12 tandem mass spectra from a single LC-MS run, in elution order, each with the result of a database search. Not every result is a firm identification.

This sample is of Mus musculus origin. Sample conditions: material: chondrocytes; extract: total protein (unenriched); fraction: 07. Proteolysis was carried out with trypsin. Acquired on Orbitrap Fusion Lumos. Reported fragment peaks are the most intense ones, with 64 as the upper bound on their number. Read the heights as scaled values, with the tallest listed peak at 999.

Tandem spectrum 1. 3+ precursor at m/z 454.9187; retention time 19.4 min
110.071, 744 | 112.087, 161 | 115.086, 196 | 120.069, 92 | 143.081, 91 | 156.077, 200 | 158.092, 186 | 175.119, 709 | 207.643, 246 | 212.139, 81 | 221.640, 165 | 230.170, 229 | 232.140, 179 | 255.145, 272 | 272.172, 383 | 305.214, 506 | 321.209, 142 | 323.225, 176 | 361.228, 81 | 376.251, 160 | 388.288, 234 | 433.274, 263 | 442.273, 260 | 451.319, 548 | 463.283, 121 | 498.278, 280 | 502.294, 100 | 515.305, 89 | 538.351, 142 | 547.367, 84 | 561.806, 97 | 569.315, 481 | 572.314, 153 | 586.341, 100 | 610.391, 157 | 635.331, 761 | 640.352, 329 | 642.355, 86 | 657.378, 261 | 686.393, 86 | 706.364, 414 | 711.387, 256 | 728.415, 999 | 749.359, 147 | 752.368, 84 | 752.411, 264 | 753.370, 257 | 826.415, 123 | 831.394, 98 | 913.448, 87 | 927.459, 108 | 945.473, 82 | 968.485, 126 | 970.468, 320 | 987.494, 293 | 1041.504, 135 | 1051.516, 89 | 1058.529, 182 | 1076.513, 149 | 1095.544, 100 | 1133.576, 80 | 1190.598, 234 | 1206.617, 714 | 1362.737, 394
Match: (+304.21)-AGSDAAASRPR
Confidence: 99%
Close rivals: -
Calculated monoisotopic mass: 1361.7336 Da
Species: Mus musculus
Observed mass: 1361.734 Da
Fragment ions: 112.087 is immonium R-NH3, 115.086 is internal-AA-CO, 143.081 is internal-AA, 158.092 is y1-NH3, 175.119 is y1, 255.145 is y2-NH3, 272.172 is y2, 305.214 is cleaved tag, 376.251 is b1, 433.274 is b2, 498.278 is y4-NH3, 502.294 is b3-H2O, 515.305 is y4, 569.315 is y5-NH3, 586.341 is y5, 635.331 is b4, 640.352 is y6-NH3, 657.378 is y6, 706.364 is b5, 711.387 is y7-NH3, 728.415 is y7, 826.415 is y8-NH3, 913.448 is y9-NH3, 970.468 is y10-NH3, 987.494 is y10, 1362.737 is prec

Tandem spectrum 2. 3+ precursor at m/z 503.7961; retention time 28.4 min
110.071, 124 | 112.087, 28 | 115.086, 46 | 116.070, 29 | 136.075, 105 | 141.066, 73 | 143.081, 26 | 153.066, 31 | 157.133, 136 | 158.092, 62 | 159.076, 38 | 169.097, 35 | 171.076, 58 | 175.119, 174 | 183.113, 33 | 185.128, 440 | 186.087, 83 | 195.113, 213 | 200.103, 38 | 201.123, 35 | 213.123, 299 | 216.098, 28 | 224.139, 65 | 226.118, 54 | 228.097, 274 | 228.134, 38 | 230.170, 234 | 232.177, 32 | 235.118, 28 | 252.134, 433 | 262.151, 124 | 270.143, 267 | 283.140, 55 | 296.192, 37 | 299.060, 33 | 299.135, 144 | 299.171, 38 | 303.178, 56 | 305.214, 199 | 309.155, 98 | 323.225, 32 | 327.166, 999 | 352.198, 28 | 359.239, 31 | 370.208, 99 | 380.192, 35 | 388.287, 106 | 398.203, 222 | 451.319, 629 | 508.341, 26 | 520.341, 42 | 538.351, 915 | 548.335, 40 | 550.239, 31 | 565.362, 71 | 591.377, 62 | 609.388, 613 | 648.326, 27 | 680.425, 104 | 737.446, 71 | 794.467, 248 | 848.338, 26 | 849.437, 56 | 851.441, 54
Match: not identified
Observed mass: 1508.366 Da

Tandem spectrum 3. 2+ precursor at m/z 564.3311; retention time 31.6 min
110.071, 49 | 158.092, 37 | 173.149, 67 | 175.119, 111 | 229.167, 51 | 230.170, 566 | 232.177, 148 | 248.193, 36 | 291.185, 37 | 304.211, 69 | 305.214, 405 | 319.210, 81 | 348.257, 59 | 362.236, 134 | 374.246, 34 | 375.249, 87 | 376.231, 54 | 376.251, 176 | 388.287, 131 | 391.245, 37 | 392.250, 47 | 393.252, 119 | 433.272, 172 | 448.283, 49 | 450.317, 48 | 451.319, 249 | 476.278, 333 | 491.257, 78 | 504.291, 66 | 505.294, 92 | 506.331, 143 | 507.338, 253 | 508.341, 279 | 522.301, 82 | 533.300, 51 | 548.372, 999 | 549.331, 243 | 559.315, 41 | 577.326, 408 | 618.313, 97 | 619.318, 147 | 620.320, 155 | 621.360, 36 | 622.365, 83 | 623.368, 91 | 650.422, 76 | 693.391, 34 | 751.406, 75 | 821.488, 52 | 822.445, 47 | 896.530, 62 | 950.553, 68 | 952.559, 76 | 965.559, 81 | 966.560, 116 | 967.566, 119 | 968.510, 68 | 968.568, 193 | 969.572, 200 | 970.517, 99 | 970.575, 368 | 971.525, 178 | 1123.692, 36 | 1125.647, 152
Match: none found
Observed mass: 1126.648 Da

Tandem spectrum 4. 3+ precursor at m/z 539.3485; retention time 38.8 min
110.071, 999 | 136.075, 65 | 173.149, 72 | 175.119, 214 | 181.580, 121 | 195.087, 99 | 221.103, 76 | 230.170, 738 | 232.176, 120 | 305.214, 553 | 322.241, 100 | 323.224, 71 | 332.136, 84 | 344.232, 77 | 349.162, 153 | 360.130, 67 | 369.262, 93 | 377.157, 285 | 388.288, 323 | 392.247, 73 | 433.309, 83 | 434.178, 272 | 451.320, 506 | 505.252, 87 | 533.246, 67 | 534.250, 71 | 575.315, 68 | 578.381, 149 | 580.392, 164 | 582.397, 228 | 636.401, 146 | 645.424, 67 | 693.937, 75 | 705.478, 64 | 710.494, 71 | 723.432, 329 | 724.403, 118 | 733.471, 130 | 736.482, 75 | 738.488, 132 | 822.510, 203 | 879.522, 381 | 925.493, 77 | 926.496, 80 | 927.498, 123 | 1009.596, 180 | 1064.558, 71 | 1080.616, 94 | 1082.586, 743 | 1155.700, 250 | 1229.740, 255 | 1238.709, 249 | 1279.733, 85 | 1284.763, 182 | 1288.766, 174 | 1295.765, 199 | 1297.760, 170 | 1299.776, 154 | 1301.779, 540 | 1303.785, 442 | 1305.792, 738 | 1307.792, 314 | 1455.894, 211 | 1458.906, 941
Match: (+304.21)-K(+304.21)GVSGQK(+304.21)
Confidence: 90%
Close rivals: -
Calculated monoisotopic mass: 1615.0239 Da
Observed mass: 1615.024 Da
Fragment ions: 305.214 is cleaved tag, 369.262 is b1++, 433.309 is y1-H2O, 451.320 is y1, 636.401 is y3, 723.432 is y4, 879.522 is y6

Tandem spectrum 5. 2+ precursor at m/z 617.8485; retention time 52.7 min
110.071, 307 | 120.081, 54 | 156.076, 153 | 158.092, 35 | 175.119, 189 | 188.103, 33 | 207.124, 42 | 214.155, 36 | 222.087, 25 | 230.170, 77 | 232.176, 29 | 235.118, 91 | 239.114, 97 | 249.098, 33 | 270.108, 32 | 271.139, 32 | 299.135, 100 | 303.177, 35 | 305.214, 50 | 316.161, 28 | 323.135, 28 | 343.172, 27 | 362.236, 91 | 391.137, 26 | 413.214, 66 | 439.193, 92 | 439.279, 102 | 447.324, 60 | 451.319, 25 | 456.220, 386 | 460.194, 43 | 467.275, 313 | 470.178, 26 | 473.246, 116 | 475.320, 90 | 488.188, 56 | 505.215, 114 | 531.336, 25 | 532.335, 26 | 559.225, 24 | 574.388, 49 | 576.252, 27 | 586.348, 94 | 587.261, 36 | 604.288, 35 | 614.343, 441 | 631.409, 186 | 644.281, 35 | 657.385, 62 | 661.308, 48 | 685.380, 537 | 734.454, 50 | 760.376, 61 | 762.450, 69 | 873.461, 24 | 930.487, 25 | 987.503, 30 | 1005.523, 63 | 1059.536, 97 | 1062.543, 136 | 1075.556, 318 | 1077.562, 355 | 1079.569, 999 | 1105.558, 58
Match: (+304.21)-GIVGMP(+15.99)GQR
Confidence: 98%
Close rivals: -
Calculated monoisotopic mass: 1233.6824 Da
Species: Mus musculus
Observed mass: 1233.682 Da
Fragment ions: 158.092 is y1-NH3, 175.119 is y1, 299.135 is internal-P(+15.99)GQ, 303.177 is y2, 305.214 is cleaved tag, 343.172 is y3-NH3, 362.236 is b1, 447.324 is a2, 456.220 is y4-NH3, 473.246 is y4, 475.320 is b2, 574.388 is b3, 587.261 is y5-NH3, 604.288 is y5, 631.409 is b4, 644.281 is y6-NH3, 661.308 is y6, 734.454 is a5, 760.376 is y7, 762.450 is b5, 873.461 is y8

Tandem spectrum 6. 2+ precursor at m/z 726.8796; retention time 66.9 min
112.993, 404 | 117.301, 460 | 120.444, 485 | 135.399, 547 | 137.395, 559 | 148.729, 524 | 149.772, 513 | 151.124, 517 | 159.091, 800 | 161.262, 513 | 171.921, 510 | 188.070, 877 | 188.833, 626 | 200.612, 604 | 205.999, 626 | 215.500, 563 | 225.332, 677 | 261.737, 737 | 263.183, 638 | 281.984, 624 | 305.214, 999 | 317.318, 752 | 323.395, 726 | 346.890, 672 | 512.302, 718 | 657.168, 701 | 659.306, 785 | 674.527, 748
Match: no reliable match
Observed mass: 1451.745 Da

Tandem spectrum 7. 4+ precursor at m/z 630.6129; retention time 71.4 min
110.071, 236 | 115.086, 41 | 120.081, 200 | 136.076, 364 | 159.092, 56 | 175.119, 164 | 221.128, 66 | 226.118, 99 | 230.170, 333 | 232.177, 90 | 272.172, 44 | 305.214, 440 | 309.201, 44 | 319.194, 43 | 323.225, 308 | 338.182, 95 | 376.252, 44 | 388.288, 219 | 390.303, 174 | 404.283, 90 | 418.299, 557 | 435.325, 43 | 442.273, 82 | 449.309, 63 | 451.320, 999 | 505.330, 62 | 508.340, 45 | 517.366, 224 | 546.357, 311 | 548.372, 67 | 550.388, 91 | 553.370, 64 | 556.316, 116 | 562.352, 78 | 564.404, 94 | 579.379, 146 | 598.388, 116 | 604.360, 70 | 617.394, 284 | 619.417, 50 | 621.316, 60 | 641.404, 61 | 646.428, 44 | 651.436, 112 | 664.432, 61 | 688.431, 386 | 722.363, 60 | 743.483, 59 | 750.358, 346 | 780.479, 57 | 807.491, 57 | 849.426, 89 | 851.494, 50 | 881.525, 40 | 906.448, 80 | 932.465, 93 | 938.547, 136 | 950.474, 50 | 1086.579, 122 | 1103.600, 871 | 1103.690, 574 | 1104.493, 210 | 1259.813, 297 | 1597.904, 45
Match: (+304.21)-LQAAYAGDK(+304.21)ADDIQK(+304.21)
Confidence: 99%
Close rivals: -
Calculated monoisotopic mass: 2518.4213 Da
Species: Mus musculus
Observed mass: 2518.422 Da
Fragment ions: 136.076 is immonium Y, 305.214 is cleaved tag, 390.303 is a1, 418.299 is b1, 451.320 is y1, 546.357 is b2, 562.352 is y2-NH3, 579.379 is y2, 617.394 is b3, 688.431 is b4, 807.491 is y4, 851.494 is b5

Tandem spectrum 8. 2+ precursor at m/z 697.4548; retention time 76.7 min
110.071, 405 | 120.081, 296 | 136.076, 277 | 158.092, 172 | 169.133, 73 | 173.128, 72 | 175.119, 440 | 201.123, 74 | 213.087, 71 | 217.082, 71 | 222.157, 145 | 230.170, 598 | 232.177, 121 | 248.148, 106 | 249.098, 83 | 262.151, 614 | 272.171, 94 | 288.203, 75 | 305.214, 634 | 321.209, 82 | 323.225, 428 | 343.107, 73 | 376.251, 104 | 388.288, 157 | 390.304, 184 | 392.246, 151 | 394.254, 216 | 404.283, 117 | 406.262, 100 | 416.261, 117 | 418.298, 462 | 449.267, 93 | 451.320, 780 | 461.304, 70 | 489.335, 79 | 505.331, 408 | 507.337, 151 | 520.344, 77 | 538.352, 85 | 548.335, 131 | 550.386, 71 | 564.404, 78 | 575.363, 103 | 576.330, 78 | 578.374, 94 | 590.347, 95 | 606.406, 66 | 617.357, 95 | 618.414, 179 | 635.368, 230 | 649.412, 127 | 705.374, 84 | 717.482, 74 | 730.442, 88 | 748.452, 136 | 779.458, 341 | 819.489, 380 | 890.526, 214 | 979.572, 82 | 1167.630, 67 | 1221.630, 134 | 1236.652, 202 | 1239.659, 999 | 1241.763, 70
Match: no confident match
Observed mass: 1392.895 Da

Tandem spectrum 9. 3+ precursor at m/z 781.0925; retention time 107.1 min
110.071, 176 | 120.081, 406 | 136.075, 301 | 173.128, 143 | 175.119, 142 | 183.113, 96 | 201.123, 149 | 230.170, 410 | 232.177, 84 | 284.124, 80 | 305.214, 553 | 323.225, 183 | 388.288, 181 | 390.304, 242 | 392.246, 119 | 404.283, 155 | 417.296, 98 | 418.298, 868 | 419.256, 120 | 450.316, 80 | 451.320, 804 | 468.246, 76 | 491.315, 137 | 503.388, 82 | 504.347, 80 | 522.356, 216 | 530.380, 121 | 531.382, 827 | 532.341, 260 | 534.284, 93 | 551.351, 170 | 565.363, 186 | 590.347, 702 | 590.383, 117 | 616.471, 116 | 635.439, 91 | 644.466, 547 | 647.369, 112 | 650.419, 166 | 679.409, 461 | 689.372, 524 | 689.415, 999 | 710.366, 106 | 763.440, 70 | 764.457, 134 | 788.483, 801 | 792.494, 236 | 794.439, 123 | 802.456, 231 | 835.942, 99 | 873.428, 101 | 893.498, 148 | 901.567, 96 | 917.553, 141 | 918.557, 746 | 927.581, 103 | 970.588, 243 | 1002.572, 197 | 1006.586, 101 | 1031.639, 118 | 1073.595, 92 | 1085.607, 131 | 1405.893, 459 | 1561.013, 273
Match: (+304.21)-NLFLTGNQM(+15.99)TVLPAGAFAR
Confidence: 90%
Close rivals: -
Calculated monoisotopic mass: 2340.2585 Da
Species: Mus musculus
Observed mass: 2340.256 Da
Fragment ions: 120.081 is immonium F, 175.119 is y1, 305.214 is cleaved tag, 419.256 is b1, 504.347 is a2, 532.341 is b2, 679.409 is b3, 689.372 is y7, 792.494 is b4, 802.456 is y8, 1002.572 is y10, 1085.607 is y11-CH4SO

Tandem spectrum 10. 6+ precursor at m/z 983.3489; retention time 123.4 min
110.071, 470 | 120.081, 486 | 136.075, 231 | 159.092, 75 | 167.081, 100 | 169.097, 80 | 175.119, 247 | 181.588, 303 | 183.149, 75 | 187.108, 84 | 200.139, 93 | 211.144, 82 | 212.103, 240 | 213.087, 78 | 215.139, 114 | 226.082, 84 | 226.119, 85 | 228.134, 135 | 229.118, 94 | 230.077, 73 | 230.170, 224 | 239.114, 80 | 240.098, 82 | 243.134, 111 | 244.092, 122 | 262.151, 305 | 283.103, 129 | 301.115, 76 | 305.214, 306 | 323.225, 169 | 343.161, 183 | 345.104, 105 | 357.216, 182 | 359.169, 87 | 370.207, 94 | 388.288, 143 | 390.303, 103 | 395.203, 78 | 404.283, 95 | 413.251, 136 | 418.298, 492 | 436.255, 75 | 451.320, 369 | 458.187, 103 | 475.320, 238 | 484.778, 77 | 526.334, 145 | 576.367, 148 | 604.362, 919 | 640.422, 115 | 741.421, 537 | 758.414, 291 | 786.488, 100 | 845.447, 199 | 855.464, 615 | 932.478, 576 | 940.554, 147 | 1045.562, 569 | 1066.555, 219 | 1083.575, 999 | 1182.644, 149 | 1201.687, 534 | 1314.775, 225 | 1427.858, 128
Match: unidentified
Observed mass: 5894.050 Da

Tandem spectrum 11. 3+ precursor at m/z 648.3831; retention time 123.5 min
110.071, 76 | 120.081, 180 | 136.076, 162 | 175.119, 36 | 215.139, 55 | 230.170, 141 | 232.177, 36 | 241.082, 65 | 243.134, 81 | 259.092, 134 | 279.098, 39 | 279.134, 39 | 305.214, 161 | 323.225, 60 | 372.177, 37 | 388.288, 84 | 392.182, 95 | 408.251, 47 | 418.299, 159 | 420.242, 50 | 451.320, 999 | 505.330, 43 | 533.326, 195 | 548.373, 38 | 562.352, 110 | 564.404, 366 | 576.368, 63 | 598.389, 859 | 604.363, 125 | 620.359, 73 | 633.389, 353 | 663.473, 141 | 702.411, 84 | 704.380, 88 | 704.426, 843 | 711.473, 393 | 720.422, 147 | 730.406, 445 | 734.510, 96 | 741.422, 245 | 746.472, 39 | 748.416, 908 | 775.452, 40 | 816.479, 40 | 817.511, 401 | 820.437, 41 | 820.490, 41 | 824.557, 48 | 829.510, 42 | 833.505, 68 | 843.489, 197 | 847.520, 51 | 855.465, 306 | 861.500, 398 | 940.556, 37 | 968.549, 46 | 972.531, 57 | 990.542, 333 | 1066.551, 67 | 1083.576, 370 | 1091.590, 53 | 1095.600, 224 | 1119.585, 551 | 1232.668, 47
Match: (+304.21)-LDNTLEEIIFK(+304.21)
Confidence: 99%
Close rivals: -
Calculated monoisotopic mass: 1942.1272 Da
Species: Mus musculus
Observed mass: 1942.127 Da
Fragment ions: 120.081 is immonium F, 215.139 is internal-TL, 241.082 is internal-EE-H2O, 243.134 is internal-LE, 259.092 is internal-EE, 305.214 is cleaved tag, 372.177 is internal-LEE, 418.299 is b1, 451.320 is y1, 505.330 is a2, 533.326 is b2, 598.389 is y2, 711.473 is y3, 720.422 is a4, 730.406 is b4-H2O, 748.416 is b4, 824.557 is y4, 833.505 is a5, 843.489 is b5-H2O, 861.500 is b5, 972.531 is b6-H2O, 990.542 is b6, 1091.590 is a7, 1119.585 is b7, 1232.668 is b8
Looks chimeric with: (+304.21)-GSLAALYDLAVLK(+304.21), 3+, precursor 648.07. Ions: 562.352 is b3, 564.404 is y2, 633.389 is b4, 663.473 is y3, 704.426 is b5, 734.510 is y4, 817.511 is b6, 1095.600 is b8

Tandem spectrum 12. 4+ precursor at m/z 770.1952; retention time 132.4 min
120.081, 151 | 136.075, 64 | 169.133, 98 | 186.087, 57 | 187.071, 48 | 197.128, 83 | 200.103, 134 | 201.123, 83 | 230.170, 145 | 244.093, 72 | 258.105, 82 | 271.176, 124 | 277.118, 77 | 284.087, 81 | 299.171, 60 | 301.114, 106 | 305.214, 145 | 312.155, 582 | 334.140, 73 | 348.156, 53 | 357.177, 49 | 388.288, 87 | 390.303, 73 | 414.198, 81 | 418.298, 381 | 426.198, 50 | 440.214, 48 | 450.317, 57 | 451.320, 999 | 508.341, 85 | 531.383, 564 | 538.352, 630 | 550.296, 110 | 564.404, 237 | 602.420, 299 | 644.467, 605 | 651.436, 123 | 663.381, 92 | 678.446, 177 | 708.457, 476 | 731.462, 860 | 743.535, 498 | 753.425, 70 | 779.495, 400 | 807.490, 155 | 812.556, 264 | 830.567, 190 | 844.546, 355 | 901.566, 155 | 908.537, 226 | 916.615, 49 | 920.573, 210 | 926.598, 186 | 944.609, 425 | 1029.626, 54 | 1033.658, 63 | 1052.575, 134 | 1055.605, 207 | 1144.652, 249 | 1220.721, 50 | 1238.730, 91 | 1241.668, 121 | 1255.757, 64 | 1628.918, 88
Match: (+304.21)-LIAELGQDLSGNITSDLILENIK(+304.21)
Confidence: 99%
Close rivals: -
Calculated monoisotopic mass: 3076.7517 Da
Species: Mus musculus
Observed mass: 3076.752 Da
Fragment ions: 299.171 is internal-LGQ, 301.114 is internal-GQD, 305.214 is cleaved tag, 357.177 is internal-QDL, 390.303 is a1, 414.198 is internal-LGQD, 418.298 is b1, 451.320 is y1, 531.383 is b2, 564.404 is y2, 602.420 is b3, 678.446 is y3, 731.462 is b4, 807.490 is y4, 844.546 is b5, 901.566 is b6, 920.573 is y5, 1029.626 is b7, 1033.658 is y6, 1144.652 is b8, 1628.918 is b13